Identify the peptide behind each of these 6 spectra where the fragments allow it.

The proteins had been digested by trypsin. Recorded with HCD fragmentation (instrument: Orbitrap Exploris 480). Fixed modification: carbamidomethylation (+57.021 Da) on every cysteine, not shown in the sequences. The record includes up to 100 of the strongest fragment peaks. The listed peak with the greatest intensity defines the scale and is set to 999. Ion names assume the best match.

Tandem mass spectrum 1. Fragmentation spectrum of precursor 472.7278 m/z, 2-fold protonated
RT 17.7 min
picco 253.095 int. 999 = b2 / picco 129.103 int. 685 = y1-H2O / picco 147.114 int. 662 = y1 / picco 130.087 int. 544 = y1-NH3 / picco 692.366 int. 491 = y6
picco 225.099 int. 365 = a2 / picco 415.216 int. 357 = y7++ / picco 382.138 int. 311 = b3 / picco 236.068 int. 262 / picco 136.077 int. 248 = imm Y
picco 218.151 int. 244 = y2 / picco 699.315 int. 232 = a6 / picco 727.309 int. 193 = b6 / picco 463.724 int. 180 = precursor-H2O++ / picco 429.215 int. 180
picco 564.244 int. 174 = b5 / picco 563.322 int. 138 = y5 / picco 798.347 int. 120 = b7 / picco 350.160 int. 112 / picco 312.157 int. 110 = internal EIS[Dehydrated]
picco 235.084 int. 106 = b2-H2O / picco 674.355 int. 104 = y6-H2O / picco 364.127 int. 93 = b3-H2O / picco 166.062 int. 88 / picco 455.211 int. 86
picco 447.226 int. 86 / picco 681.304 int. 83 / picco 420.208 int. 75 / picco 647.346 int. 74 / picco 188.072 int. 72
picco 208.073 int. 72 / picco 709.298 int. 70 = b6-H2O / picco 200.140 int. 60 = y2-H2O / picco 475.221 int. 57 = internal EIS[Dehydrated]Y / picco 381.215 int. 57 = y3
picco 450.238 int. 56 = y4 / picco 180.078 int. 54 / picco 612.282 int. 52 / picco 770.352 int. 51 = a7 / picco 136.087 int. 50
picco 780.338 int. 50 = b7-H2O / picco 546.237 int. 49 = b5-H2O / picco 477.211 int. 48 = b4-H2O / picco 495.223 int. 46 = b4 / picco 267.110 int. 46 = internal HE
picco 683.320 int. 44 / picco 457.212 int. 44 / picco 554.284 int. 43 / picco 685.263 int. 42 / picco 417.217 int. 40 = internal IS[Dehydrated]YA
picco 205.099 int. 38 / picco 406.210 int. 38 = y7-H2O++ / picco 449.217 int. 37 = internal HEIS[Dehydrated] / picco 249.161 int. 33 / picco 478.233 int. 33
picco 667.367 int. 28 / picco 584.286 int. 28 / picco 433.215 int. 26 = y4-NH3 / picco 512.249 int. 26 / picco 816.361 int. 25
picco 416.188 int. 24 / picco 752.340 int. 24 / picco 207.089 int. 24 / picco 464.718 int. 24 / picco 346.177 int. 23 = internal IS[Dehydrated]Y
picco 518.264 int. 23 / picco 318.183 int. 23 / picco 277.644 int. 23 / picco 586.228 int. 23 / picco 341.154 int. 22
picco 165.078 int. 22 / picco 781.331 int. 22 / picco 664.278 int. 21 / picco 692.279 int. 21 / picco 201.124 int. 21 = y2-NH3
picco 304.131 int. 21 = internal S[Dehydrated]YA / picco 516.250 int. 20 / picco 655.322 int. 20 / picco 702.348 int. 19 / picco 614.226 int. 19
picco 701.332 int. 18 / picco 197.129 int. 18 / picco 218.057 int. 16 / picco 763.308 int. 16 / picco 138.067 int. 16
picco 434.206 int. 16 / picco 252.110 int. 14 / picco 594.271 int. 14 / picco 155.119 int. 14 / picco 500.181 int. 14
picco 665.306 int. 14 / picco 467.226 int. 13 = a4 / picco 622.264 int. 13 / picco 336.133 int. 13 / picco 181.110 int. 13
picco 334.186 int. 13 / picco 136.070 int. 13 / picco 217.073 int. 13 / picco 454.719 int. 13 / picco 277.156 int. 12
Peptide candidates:
1) DHEIS[Dehydrated]YAK (0.90)
Formula: C42H61N11O14 | Calculated monoisotopic mass: 943.4399 Da | Explained intensity: 75% | Order not shown by the fragments: none

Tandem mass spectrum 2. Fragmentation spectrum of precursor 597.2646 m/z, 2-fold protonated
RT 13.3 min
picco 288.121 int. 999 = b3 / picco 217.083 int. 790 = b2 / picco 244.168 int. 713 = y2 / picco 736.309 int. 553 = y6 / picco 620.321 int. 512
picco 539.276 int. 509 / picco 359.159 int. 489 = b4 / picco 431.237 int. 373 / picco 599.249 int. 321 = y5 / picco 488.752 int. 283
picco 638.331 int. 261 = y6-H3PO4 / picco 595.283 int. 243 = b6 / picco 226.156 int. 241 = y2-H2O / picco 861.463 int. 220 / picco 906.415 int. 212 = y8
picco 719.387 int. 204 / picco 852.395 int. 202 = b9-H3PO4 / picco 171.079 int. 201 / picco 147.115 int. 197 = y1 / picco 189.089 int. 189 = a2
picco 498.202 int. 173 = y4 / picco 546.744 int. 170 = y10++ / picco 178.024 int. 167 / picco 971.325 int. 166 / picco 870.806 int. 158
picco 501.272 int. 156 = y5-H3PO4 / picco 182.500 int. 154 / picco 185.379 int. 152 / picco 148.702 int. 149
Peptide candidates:
1) TDAAVHTSS[Phospho]PK (0.90)
2) TDAAVHTS[Phospho]SPK (0.05)
Positional isomers that this scan does not fully resolve.
Formula: C46H77N14O21P | Calculated monoisotopic mass: 1192.5125 Da | Explained intensity: 65% | Order not shown by the fragments: S8-S9

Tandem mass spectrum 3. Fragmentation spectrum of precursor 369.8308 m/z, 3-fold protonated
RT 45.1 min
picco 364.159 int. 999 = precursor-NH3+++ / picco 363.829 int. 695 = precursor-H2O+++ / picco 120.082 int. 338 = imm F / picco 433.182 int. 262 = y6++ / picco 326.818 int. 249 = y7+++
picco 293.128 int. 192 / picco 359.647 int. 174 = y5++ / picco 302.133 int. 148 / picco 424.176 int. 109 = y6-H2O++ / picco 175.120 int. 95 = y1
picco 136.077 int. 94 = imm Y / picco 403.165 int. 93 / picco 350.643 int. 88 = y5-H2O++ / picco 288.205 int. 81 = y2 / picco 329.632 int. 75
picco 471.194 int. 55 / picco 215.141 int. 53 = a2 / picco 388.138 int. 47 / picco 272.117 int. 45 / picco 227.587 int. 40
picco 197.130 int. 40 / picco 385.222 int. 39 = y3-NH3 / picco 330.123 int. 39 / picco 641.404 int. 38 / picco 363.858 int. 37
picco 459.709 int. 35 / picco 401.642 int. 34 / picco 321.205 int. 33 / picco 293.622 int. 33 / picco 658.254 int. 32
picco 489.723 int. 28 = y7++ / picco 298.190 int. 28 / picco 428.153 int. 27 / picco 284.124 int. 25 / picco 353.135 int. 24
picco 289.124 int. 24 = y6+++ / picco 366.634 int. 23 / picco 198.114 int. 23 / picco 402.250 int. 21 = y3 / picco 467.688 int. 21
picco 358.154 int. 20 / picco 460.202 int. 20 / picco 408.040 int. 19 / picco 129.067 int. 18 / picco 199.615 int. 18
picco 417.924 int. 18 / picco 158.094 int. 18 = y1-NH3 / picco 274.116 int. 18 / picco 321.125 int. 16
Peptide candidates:
1) ELFDYNLR with a calcium ion in place of two protons (+37.947 Da) (unlocalised) (0.90)

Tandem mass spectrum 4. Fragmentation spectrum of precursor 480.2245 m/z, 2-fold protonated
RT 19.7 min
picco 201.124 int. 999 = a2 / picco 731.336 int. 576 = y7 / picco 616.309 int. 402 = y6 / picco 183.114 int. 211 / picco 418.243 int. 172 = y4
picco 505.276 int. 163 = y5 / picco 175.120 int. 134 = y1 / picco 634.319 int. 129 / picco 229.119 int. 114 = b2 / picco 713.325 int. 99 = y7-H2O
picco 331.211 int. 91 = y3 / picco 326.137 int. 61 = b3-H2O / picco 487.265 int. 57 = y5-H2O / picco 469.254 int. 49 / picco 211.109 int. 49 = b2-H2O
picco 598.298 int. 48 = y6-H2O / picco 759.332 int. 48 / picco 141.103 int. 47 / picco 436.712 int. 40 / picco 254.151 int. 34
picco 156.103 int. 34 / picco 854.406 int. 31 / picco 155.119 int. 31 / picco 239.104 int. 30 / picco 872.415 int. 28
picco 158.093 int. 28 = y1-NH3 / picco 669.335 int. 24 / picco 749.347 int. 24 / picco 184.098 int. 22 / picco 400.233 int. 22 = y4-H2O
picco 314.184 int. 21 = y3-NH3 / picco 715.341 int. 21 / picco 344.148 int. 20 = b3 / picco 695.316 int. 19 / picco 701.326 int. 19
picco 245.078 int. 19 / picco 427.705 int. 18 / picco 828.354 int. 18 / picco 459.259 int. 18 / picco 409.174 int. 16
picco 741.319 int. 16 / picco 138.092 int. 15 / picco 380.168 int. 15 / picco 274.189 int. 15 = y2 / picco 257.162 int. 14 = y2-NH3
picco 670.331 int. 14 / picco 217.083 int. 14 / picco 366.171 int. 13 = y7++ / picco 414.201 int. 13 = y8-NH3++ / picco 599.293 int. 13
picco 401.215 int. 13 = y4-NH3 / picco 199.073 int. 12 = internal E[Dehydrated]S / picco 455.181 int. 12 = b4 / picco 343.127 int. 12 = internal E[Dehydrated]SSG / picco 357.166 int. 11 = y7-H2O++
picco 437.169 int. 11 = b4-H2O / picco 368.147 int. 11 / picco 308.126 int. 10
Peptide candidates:
1) DLDE[Dehydrated]SSGVR (0.80)
2) DLD[Dehydrated]ESSGVR (0.10)
Positional isomers that this scan does not fully resolve.

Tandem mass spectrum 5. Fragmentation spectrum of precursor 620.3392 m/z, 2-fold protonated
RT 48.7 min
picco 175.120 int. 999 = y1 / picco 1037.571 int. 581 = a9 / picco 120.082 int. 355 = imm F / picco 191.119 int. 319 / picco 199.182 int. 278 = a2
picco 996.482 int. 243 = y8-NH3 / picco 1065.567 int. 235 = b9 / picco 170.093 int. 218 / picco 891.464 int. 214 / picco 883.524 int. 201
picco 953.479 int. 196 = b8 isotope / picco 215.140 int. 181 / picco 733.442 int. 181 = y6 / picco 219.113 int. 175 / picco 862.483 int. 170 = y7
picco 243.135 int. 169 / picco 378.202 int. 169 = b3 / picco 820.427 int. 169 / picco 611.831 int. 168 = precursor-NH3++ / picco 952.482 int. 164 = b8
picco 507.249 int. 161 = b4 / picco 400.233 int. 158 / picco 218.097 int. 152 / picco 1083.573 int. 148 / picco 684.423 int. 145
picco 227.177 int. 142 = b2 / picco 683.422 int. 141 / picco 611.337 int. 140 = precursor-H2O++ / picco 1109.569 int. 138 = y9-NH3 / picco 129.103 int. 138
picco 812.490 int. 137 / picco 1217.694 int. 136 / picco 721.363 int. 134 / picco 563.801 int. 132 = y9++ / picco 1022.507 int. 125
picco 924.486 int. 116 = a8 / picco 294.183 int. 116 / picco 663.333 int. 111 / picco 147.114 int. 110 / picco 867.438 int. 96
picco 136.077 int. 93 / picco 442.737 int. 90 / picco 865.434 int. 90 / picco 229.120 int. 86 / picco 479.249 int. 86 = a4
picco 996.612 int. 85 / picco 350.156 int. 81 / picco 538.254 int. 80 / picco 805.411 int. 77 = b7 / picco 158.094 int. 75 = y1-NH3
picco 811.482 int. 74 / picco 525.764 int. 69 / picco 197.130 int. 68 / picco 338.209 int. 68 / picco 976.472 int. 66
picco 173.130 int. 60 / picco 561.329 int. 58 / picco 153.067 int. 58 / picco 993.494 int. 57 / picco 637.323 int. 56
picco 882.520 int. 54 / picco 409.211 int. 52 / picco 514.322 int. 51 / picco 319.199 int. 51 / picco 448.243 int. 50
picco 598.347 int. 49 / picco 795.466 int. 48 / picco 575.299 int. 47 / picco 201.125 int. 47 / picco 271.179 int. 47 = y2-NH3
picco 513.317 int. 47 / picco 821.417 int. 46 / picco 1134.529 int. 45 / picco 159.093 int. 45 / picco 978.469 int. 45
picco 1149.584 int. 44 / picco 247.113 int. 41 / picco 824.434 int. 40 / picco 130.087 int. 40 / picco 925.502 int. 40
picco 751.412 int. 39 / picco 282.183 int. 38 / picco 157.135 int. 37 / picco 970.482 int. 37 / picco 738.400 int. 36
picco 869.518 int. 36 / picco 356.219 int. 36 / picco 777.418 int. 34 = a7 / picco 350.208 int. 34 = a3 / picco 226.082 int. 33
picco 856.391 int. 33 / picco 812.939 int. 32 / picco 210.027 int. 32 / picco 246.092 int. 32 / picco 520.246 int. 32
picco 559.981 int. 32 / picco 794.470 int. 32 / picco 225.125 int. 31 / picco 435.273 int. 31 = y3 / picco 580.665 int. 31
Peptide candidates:
1) LLEEQGIFLR plus a sodium ion in place of a proton (+21.982 Da), site not determined (0.90)

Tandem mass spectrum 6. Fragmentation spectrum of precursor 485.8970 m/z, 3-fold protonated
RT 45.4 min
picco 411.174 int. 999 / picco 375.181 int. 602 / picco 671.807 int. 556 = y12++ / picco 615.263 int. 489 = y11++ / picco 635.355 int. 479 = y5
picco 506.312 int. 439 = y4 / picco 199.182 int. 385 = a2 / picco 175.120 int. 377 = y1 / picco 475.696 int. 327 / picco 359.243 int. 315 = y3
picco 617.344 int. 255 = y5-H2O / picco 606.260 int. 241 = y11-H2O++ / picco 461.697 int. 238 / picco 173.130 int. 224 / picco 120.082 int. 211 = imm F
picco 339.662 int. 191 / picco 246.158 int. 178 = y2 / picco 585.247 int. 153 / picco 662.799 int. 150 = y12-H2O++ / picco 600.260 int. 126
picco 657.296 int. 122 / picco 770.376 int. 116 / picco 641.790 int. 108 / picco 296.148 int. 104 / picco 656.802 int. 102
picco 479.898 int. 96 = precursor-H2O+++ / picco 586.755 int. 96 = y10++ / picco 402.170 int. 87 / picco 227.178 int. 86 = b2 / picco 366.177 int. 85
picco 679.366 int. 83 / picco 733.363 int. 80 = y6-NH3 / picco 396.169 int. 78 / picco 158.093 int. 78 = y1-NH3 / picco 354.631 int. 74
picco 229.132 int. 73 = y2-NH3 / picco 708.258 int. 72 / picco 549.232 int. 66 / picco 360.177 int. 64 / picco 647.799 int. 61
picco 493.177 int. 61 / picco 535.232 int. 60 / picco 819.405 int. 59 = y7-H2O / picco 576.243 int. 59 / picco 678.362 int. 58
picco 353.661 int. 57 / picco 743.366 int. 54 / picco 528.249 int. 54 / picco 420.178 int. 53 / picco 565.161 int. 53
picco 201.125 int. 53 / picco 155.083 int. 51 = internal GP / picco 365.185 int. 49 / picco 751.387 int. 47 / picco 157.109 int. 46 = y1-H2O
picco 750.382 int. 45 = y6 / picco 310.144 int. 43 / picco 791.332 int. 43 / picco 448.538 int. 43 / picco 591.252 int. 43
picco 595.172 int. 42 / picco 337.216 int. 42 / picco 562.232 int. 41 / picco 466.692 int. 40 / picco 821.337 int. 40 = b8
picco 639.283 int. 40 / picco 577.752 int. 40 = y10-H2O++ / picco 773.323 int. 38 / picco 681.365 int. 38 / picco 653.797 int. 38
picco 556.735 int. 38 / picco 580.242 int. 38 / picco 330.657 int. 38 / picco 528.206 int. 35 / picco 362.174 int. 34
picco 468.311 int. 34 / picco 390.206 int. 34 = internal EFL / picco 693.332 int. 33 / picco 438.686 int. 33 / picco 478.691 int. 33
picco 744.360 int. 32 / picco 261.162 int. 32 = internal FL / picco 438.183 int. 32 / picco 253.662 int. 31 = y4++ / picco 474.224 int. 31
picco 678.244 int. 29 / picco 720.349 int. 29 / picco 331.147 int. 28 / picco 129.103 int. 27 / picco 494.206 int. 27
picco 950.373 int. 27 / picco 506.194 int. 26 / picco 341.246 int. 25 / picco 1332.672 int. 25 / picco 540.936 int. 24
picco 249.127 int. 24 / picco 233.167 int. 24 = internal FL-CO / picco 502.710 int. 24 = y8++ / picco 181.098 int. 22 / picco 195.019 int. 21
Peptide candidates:
1) ILGPAESDEFLAR plus a calcium ion in place of two protons (+37.947 Da), site not determined (0.90)